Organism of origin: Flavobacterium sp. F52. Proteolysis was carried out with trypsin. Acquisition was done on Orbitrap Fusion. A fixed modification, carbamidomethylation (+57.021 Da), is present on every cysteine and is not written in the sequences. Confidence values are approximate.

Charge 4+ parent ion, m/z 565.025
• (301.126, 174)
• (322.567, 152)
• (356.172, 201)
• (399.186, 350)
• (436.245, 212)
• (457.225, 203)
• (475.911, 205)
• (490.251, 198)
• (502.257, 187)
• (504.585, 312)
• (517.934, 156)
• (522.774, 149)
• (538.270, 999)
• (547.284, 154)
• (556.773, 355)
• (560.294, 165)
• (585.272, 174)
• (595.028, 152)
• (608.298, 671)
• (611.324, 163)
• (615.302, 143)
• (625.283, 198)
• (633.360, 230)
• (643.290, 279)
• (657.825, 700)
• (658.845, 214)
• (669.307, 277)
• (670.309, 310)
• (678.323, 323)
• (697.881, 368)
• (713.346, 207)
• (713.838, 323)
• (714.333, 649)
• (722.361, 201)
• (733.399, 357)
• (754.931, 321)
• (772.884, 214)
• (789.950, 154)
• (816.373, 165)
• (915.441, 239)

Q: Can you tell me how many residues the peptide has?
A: Residue count: 19.

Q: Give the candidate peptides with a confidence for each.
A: AHFTWATQVGDKVFMPYMK 0.99

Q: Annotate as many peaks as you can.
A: 356.172 b3, 399.186 b7-H2O²⁺, 457.225 b4, 538.270 y4, 608.298 y10²⁺, 615.302 a5, 625.283 b5-H2O, 643.290 b5, 657.825 y11²⁺, 669.307 y5, 713.346 y12-NH3²⁺, 714.333 b6, 816.373 y6, 915.441 y7

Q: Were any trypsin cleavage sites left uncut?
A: The missed-cleavage count is 1, with no cut after K12.

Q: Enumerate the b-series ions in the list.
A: b3, b4, b5 and b6.

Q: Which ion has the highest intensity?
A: Ion y4 is the peak at m/z 538.270: the last 4 residues (PYMK), charge 1+.